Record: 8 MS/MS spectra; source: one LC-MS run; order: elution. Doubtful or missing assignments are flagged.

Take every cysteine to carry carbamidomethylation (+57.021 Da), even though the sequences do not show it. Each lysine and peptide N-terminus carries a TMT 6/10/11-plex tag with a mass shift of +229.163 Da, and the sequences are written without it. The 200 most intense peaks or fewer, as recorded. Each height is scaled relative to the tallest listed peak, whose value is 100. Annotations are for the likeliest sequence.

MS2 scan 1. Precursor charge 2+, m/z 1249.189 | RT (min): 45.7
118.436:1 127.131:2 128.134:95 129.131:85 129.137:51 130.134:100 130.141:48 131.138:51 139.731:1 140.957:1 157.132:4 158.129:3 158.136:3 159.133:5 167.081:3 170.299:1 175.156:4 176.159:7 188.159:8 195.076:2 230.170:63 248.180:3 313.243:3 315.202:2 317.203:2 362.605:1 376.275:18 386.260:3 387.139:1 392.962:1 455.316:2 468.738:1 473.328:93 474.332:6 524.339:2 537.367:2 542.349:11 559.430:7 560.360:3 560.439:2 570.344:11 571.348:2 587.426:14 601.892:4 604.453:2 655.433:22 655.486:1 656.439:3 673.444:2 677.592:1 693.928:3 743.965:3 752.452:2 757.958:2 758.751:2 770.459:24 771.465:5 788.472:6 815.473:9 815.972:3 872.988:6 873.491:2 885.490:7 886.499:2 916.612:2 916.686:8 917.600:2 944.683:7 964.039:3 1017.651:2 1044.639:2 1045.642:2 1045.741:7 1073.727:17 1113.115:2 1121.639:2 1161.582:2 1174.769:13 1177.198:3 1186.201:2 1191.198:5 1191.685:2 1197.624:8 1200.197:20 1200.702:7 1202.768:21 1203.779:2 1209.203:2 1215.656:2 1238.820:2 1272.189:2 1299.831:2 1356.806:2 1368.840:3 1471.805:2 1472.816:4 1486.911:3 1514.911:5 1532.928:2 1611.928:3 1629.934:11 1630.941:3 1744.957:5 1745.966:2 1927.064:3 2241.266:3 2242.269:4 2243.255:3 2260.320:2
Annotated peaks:
- 376.275: y1 +K
- 473.328: y2 +P
- 560.360: y3 +S
- 673.444: y4 +I
- 788.472: y5 +D
- 587.426: b1 +K
- 944.683: b2 +K
- 1073.727: b3 +E
- 1202.768: b4 +E
- 1299.831: b5 +P
- 455.316: y2-H2O
- 542.349: y3-H2O
- 655.433: y4-H2O
- 770.459: y5-H2O
- 885.490: y6-H2O
- 1197.624: y9-H3PO4
- 1368.840: b6-H3PO4
- 1611.928: b8-H3PO4
- 1927.064: b11-H3PO4
- 964.039: b11-H3PO4^2
- 559.430: a1
- 916.686: a2
- 1045.741: a3
- 1174.769: a4
- 1200.197: parent-H3PO4^2
- 230.170: intact tag
- 127.131: reporter ion
- 128.134: reporter ion
- 129.131: reporter ion
- 129.137: reporter ion
- 130.134: reporter ion
- 130.141: reporter ion
- 131.138: reporter ion
- 474.332: y2 iso1
- 560.439: a1 iso1
- 656.439: y4-H2O iso1
- 771.465: y5-H2O iso1
- 886.499: y6-H2O iso1
- 1200.702: parent-H3PO4^2 iso1
- 1203.779: b4 iso1
Leading candidate: KKEEPS[+79.9663]QN[+0.9840]DISPK
How sure: 80%
Also possible: KKEEPS[+79.9663]Q[+0.9840]NDISPK - 10%

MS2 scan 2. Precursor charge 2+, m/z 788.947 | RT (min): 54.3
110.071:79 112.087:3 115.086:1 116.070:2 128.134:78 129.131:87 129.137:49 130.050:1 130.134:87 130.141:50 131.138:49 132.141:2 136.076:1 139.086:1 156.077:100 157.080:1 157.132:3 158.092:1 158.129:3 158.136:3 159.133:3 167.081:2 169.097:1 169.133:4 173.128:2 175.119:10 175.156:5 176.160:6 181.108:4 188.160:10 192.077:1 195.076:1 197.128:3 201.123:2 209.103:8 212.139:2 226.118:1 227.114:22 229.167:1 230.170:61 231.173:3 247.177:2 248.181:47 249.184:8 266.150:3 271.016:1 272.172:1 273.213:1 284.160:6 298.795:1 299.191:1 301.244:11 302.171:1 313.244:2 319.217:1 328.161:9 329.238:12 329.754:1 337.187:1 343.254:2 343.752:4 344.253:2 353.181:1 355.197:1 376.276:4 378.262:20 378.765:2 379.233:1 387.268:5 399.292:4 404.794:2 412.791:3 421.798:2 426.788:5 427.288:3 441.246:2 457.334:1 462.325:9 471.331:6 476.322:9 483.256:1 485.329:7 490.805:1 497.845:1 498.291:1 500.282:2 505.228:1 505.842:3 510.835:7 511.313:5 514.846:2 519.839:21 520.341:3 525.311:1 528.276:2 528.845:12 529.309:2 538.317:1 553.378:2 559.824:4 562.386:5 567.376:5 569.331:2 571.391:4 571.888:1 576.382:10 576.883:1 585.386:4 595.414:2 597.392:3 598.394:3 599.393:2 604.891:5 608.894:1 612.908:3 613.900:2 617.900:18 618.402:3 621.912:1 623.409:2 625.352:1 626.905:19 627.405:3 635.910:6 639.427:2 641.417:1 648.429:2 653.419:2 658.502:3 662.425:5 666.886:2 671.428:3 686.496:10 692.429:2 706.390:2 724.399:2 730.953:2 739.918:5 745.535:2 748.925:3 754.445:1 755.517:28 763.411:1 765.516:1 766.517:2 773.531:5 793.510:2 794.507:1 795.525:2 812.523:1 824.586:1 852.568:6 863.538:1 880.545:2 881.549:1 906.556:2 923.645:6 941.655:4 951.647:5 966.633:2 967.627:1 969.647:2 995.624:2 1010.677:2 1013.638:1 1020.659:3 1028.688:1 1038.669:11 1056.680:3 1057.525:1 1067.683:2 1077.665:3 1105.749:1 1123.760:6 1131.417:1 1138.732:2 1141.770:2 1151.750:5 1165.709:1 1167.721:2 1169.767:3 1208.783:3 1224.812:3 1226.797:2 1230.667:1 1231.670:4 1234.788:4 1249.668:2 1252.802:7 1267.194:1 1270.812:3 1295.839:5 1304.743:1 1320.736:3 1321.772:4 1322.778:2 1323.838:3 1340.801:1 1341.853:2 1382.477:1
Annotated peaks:
- 156.077: y1 +H
- 227.114: y2 +A
- 328.161: y3 +T
- 441.246: y4 +L
- 528.276: y5 +S
- 724.399: y7 +PV
- 329.238: b1 +V
- 686.496: b2 +K
- 525.311: b5^2 +S[+79.9663]PV
- 209.103: y2-H2O
- 706.390: y7-H2O
- 755.517: b3-H3PO4
- 852.568: b4-H3PO4
- 951.647: b5-H3PO4
- 476.322: b5-H3PO4^2
- 1038.669: b6-H3PO4
- 519.839: b6-H3PO4^2
- 559.824: b6-H2O^2
- 1151.750: b7-H3PO4
- 576.382: b7-H3PO4^2
- 1252.802: b8-H3PO4
- 626.905: b8-H3PO4^2
- 666.886: b8-H2O^2
- 1323.838: b9-H3PO4
- 662.425: b9-H3PO4^2
- 301.244: a1
- 658.502: a2
- 169.133: internal-PV-CO
- 173.128: internal-SL-CO
- 197.128: internal-PV
- 201.123: internal-SL
- 266.150: internal-PVS-H2O
- 284.160: internal-PVS
- 302.171: internal-SLT
- 498.291: internal-PVSLT
- 569.331: internal-PVSLTA
- 110.071: Imm-H
- 230.170: intact tag
- 128.134: reporter ion
- 129.131: reporter ion
- 129.137: reporter ion
- 130.134: reporter ion
- 130.141: reporter ion
- 131.138: reporter ion
- 132.141: reporter ion iso1
- 157.080: y1 iso1
- 231.173: intact tag iso1
- 520.341: b6-H3PO4^2 iso1
- 576.883: b7-H3PO4^2 iso1
- 627.405: b8-H3PO4^2 iso1
Leading candidate: VKS[+79.9663]PVSLTAH
How sure: 70%
Also possible: VKSPVSLT[+79.9663]AH - 20%; VKSPVS[+79.9663]LTAH - 5%

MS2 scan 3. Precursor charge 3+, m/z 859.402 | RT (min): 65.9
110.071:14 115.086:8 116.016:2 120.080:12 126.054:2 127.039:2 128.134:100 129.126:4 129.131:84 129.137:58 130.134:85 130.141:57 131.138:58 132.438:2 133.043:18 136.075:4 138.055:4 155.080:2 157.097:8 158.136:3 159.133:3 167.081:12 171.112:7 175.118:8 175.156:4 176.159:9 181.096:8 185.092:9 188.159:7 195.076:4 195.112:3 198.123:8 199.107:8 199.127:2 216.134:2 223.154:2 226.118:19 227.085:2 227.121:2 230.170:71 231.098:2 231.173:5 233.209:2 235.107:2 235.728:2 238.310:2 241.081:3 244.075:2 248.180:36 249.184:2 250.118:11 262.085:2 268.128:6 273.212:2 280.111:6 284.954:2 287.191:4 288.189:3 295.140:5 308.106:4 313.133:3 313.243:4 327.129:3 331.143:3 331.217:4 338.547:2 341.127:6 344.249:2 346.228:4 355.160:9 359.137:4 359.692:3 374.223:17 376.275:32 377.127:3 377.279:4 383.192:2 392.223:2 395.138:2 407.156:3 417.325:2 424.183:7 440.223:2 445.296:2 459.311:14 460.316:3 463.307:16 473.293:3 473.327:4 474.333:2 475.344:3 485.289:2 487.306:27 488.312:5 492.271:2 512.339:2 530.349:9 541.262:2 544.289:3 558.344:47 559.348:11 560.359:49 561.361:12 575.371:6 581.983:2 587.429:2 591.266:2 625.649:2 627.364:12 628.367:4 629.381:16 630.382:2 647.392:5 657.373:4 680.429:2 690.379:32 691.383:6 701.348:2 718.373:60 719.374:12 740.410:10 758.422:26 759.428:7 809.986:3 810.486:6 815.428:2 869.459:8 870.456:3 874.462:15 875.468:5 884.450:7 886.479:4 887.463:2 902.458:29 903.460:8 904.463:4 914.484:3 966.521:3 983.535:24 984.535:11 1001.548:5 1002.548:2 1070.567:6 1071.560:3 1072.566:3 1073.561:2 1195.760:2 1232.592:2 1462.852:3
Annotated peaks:
- 376.275: y1 +K
- 463.307: y2 +S
- 560.359: y3 +P
- 647.392: y4 +S
- 1001.548: y7 +PQE
- 287.191: b1 +G
- 374.223: b2 +S
- 487.306: b3 +L
- 558.344: b4 +A
- 718.373: b5 +C
- 815.428: b6 +P
- 902.458: b7 +S
- 445.296: y2-H2O
- 223.154: y2-H2O^2
- 629.381: y4-H2O
- 758.422: y5-H2O
- 886.479: y6-H2O
- 887.463: y6-NH3
- 983.535: y7-H2O
- 492.271: y7-H2O^2
- 1070.567: y8-H3PO4
- 884.450: b7-H2O
- 346.228: a2
- 459.311: a3
- 530.349: a4
- 690.379: a5
- 874.462: a7
- 157.097: internal-PS-CO
- 167.081: internal-PS-H2O
- 171.112: internal-PT-CO
- 181.096: internal-PT-H2O
- 185.092: internal-PS
- 198.123: internal-PQ-CO
- 199.107: internal-PT
- 226.118: internal-PQ
- 244.075: internal-TC-H2O
- 262.085: internal-TC
- 280.111: internal-CF-CO
- 308.106: internal-CF
- 341.127: internal-PTC-H2O
- 355.160: internal-PQE
- 359.137: internal-PTC
- 383.192: internal-PSPT
- 120.080: Imm-F
- 133.043: Imm-C(cam)
- 230.170: intact tag
- 128.134: reporter ion
- 129.126: reporter ion
- 129.131: reporter ion
- 129.137: reporter ion
- 130.134: reporter ion
- 130.141: reporter ion
- 131.138: reporter ion
- 199.127: internal-PQ-CO iso1
- 227.121: internal-PQ iso1
- 231.173: intact tag iso1
- 377.279: y1 iso1
- 460.316: a3 iso1
- 488.312: b3 iso1
- 559.348: b4 iso1
- 561.361: y3 iso1
- 630.382: y4-H2O iso1
- 691.383: a5 iso1
- 719.374: b5 iso1
- 759.428: y5-H2O iso1
- 875.468: a7 iso1
- 903.460: b7 iso1
- 904.463: b7 iso2
- 984.535: y7-H2O iso1
- 1002.548: y7 iso1
Leading candidate: GSLACPSPTCFS[+79.9663]PQESPSK with an M+1 precursor
How sure: 55%
Also possible: GSLACPSPTCFSPQES[+79.9663]PSK with an M+1 precursor - 35%

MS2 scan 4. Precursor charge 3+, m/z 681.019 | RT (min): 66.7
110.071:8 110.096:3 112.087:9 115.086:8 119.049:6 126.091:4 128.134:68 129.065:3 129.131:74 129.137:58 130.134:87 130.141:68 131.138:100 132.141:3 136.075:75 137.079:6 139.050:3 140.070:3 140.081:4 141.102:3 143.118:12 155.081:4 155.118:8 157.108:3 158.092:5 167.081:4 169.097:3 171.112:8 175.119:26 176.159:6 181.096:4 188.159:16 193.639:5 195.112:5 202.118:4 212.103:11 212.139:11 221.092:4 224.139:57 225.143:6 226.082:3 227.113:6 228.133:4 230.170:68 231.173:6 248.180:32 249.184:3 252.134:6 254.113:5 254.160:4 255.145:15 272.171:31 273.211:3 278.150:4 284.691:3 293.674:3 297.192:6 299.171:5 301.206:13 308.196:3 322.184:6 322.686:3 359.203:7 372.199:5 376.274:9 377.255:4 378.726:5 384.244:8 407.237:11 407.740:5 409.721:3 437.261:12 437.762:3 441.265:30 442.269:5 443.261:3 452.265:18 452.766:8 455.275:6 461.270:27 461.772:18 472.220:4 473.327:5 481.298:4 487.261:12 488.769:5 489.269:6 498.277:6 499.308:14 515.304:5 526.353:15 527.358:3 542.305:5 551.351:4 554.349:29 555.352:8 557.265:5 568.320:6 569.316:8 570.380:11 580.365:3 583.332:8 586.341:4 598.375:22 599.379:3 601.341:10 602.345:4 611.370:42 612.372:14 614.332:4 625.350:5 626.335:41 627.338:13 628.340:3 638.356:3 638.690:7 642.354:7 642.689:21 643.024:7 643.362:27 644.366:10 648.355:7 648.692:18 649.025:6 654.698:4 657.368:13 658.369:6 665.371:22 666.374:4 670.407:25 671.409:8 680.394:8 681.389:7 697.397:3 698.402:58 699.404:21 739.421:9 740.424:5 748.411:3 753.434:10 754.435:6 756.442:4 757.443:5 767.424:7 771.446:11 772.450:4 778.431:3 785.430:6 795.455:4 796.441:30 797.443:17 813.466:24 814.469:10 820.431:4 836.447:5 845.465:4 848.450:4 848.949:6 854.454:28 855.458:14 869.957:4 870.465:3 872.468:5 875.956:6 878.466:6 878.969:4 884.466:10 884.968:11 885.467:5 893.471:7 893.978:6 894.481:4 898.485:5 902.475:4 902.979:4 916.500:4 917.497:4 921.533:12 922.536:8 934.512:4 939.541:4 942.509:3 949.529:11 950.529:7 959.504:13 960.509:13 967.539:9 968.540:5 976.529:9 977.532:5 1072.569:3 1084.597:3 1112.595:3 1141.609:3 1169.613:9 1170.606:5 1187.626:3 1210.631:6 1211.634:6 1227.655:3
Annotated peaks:
- 175.119: y1 +R
- 272.171: y2 +P
- 515.304: y4 +SR
- 586.341: y5 +A
- 293.674: y5^2
- 643.362: y6 +G
- 322.184: y6^2
- 756.442: y7 +L
- 378.726: y7^2
- 813.466: y8 +G
- 407.237: y8^2
- 976.529: y9 +Y
- 488.769: y9^2
- 384.244: b2 +PG
- 441.265: b3 +G
- 554.349: b4 +L
- 611.370: b5 +G
- 698.402: b6 +S
- 785.430: b7 +S
- 157.108: y1-H2O
- 158.092: y1-NH3
- 254.160: y2-H2O
- 255.145: y2-NH3
- 498.277: y4-NH3
- 569.316: y5-NH3
- 625.350: y6-H2O
- 626.335: y6-NH3
- 739.421: y7-NH3
- 795.455: y8-H2O
- 796.441: y8-NH3
- 959.504: y9-NH3
- 767.424: b7-H2O
- 854.454: b8-H3PO4
- 967.539: b9-H3PO4
- 1187.626: b11-H3PO4
- 836.447: b16-H3PO4^2
- 526.353: a4
- 670.407: a6
- 757.443: a7
- 648.355: parent-H3PO4^3
- 129.065: internal-GA
- 143.118: internal-GL-CO
- 171.112: internal-GL
- 221.092: internal-YG
- 228.133: internal-GGL
- 299.171: internal-GLGA
- 372.199: internal-GASR
- 112.087: Imm-R-NH3
- 136.075: Imm-Y
- 230.170: intact tag
- 128.134: reporter ion
- 129.131: reporter ion
- 129.137: reporter ion
- 130.134: reporter ion
- 130.141: reporter ion
- 131.138: reporter ion
- 132.141: reporter ion iso1
- 137.079: Imm-Y iso1
- 231.173: intact tag iso1
- 322.686: y6^2 iso1
- 407.740: y8^2 iso1
- 442.269: b3 iso1
- 489.269: y9^2 iso1
- 527.358: a4 iso1
- 555.352: b4 iso1
- 612.372: b5 iso1
- 627.338: y6-NH3 iso1
- 628.340: y6-NH3 iso2
- 644.366: y6 iso1
- 671.409: a6 iso1
- 699.404: b6 iso1
- 740.424: y7-NH3 iso1
- 797.443: y8-NH3 iso1
- 814.469: y8 iso1
- 855.458: b8-H3PO4 iso1
- 960.509: y9-NH3 iso1
- 968.540: b9-H3PO4 iso1
- 977.532: y9 iso1
Leading candidate: PGGLGSSS[+79.9663]LYGLGASRPR
How sure: 90%
Also possible: PGGLGSS[+79.9663]SLYGLGASRPR - 10%

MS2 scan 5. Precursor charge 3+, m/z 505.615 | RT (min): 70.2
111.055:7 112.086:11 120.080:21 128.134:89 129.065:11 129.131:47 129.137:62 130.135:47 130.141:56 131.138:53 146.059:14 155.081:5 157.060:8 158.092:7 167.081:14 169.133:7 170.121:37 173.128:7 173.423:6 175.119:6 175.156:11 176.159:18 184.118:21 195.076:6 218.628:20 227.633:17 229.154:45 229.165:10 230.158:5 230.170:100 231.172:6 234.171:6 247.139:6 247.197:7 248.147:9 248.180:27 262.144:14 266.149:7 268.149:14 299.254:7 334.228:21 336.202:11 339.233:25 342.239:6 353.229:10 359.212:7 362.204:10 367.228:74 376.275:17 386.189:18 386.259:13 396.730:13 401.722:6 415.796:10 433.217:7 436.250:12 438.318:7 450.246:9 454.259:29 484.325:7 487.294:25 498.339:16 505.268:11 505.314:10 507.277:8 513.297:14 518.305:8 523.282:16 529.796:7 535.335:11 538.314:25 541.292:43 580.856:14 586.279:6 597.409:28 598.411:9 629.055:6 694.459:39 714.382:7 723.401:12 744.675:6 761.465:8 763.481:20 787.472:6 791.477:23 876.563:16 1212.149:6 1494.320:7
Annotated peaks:
- 229.154: y2 +PL
- 342.239: y3 +L
- 498.339: y4 +R
- 597.409: y5 +V
- 694.459: y6 +P
- 367.228: b1 +H
- 184.118: b1^2
- 454.259: b2 +S
- 227.633: b2^2
- 541.292: b3 +S
- 763.481: y7-H3PO4
- 876.563: y8-H3PO4
- 436.250: b2-H2O
- 218.628: b2-H2O^2
- 523.282: b3-H2O
- 262.144: b3-H2O^2
- 723.401: b5-H3PO4
- 362.204: b5-H3PO4^2
- 538.314: b8-H3PO4^2
- 339.233: a1
- 513.297: a3
- 353.229: internal-PVR
- 112.086: Imm-R-NH3
- 230.170: intact tag
- 128.134: reporter ion
- 129.131: reporter ion
- 129.137: reporter ion
- 130.135: reporter ion
- 130.141: reporter ion
- 131.138: reporter ion
- 230.158: y2 iso1
- 231.172: intact tag iso1
- 598.411: y5 iso1
Leading candidate: HSSIS[+79.9663]PVRLPL
How sure: 95%

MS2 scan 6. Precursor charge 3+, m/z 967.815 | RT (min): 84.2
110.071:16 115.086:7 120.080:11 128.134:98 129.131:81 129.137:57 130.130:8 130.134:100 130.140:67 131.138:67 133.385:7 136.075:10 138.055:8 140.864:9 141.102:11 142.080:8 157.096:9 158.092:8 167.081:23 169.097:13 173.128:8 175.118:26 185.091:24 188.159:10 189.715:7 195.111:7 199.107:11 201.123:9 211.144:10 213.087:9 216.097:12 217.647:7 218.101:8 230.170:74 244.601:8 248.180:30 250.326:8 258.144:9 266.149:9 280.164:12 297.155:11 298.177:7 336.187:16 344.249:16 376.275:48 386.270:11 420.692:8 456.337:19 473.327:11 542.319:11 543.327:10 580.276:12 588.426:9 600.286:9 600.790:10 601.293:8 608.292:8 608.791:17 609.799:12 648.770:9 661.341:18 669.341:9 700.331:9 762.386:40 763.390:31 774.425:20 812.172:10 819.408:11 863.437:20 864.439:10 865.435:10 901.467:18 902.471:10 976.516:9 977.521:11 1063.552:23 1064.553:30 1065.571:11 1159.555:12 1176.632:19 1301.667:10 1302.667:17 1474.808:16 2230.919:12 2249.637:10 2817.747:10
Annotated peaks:
- 175.118: y1 +R
- 762.386: y6
- 863.437: y7 +T
- 976.516: y8 +L
- 1063.552: y9 +S
- 1176.632: y10 +L
- 386.270: b1 +R
- 420.692: b5^2
- 158.092: y1-NH3
- 542.319: b3-H3PO4
- 336.187: b4-H3PO4^2
- 1159.555: b9-H3PO4
- 580.276: b9-H3PO4^2
- 608.791: b10-H3PO4^2
- 648.770: b10-H2O^2
- 280.164: internal-LPS-H2O
- 297.155: internal-PAQ
- 298.177: internal-LPS
- 136.075: Imm-Y
- 230.170: intact tag
- 128.134: reporter ion
- 129.131: reporter ion
- 129.137: reporter ion
- 130.130: reporter ion
- 130.134: reporter ion
- 130.140: reporter ion
- 131.138: reporter ion
- 543.327: b3-H3PO4 iso1
- 763.390: y6 iso1
- 864.439: y7 iso1
- 865.435: y7 iso2
- 977.521: y8 iso1
- 1064.553: y9 iso1
Leading candidate: RSS[+79.9663]EASQSDGLPSLLSLTPAQQYR with an M+1 precursor
How sure: 65%
Also possible: RS[+79.9663]SEASQSDGLPSLLSLTPAQQYR with an M+1 precursor - 30%

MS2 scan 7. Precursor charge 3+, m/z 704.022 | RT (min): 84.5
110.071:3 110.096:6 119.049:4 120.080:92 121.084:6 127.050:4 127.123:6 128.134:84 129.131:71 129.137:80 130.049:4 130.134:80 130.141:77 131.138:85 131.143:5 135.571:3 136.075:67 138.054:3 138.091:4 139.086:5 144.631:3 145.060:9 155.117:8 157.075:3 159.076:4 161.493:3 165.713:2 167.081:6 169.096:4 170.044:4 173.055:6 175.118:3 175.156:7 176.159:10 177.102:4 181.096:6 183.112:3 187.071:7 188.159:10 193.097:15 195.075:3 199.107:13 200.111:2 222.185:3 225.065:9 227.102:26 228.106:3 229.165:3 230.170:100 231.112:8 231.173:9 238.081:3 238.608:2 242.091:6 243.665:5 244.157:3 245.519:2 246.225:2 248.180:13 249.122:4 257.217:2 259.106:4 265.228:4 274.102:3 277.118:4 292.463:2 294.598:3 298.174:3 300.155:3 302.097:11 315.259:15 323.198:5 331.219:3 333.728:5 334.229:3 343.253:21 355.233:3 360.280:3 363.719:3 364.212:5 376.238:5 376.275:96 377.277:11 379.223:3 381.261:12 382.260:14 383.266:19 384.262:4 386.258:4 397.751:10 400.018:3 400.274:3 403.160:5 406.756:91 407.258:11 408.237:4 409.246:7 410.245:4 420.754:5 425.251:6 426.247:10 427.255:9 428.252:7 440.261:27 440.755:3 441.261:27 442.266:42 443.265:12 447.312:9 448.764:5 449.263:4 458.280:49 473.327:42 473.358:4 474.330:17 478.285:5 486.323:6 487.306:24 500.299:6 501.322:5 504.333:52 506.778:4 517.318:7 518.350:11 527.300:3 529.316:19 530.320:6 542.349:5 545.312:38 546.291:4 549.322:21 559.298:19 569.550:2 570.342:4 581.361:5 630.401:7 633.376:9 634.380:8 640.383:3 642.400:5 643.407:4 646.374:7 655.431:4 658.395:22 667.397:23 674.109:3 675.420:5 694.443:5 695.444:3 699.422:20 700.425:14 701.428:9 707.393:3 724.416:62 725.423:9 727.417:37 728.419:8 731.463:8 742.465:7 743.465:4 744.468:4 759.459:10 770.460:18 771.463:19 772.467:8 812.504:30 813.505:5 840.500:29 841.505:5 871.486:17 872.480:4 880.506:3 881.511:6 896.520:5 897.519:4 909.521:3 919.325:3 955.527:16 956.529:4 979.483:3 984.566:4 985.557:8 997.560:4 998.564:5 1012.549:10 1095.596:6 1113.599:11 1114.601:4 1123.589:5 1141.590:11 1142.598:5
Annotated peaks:
- 376.275: y1 +K
- 504.333: y2 +Q
- 667.397: y3 +Y
- 724.416: y4 +G
- 871.486: y5 +F
- 343.253: b1 +I
- 458.280: b2 +D
- 545.312: b3 +S
- 658.395: b4 +L
- 486.323: y2-H2O
- 487.306: y2-NH3
- 244.157: y2-NH3^2
- 707.393: y4-NH3
- 527.300: b3-H2O
- 640.383: b4-H2O
- 727.417: b5-H3PO4
- 840.500: b6-H3PO4
- 955.527: b7-H3PO4
- 1012.549: b8-H3PO4
- 1141.590: b9-H3PO4
- 315.259: a1
- 517.318: a3
- 630.401: a4
- 145.060: internal-N[+0.9840]G-CO
- 159.076: internal-GE-CO
- 173.055: internal-N[+0.9840]G
- 187.071: internal-GE
- 249.122: internal-EF-CO
- 259.106: internal-EF-H2O
- 277.118: internal-EF
- 302.097: internal-N[+0.9840]GE
- 120.080: Imm-F
- 136.075: Imm-Y
- 230.170: intact tag
- 127.123: reporter ion
- 128.134: reporter ion
- 129.131: reporter ion
- 129.137: reporter ion
- 130.134: reporter ion
- 130.141: reporter ion
- 131.138: reporter ion
- 131.143: reporter ion
- 121.084: Imm-F iso1
- 231.173: intact tag iso1
- 377.277: y1 iso1
- 725.423: y4 iso1
- 728.419: b5-H3PO4 iso1
- 841.505: b6-H3PO4 iso1
- 956.529: b7-H3PO4 iso1
- 1142.598: b9-H3PO4 iso1
Leading candidate: IDSLS[+79.9663]LN[+0.9840]GEFGYQK
How sure: 90%

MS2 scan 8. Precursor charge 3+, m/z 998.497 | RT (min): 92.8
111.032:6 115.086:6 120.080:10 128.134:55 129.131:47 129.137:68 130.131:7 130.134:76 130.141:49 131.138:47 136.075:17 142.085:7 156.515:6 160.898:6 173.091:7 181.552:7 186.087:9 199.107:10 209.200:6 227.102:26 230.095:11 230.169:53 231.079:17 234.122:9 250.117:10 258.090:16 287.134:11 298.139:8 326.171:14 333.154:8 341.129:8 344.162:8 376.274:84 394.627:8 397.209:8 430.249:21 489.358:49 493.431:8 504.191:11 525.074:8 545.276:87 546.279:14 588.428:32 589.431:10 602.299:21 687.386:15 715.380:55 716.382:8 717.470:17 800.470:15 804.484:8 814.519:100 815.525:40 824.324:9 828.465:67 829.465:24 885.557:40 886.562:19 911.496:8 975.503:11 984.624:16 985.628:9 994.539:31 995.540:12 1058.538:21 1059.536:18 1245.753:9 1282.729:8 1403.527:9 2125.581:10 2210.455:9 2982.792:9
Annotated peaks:
- 376.274: y1 +K
- 489.358: y2 +L
- 588.428: y3 +V
- 717.470: y4 +E
- 814.519: y5 +P
- 885.557: y6 +A
- 984.624: y7 +V
- 430.249: b2 +AE
- 545.276: b3 +N[+0.9840]
- 602.299: b4 +G
- 715.380: b5 +L
- 828.465: b6 +L
- 975.503: b7 +M[+15.9949]
- 911.496: b7-CH4SO
- 1058.538: b8-H3PO4
- 687.386: a5
- 800.470: a6
- 173.091: internal-TA
- 186.087: internal-AN
- 199.107: internal-PE-CO
- 227.102: internal-PE
- 230.095: internal-PC-CO
- 258.090: internal-PC
- 287.134: internal-TAN
- 298.139: internal-APE
- 326.171: internal-PEV
- 333.154: internal-ANF
- 397.209: internal-VAPE
- 120.080: Imm-F
- 136.075: Imm-Y
- 230.169: intact tag
- 128.134: reporter ion
- 129.131: reporter ion
- 129.137: reporter ion
- 130.131: reporter ion
- 130.134: reporter ion
- 130.141: reporter ion
- 131.138: reporter ion
- 546.279: b3 iso1
- 589.431: y3 iso1
- 716.382: b5 iso1
- 815.525: y5 iso1
- 829.465: b6 iso1
- 886.562: y6 iso1
- 985.628: y7 iso1
- 1059.536: b8-H3PO4 iso1
Leading candidate: AEN[+0.9840]GLLM[+15.9949]T[+79.9663]PCYTANFVAPEVLK
How sure: 90%

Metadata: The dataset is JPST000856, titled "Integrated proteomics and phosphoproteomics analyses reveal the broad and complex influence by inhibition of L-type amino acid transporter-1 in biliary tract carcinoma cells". The sample was prepared from Homo sapiens. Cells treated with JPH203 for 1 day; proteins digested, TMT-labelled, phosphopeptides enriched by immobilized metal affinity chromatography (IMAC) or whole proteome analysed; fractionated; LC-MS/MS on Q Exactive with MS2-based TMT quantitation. Recorded for this sample: strain: KKU-213; material: biliary tract cancer cells; extract: IMAC phosphopeptide enrichment. enzyme=trypsin. The measurements were made on Q Exactive.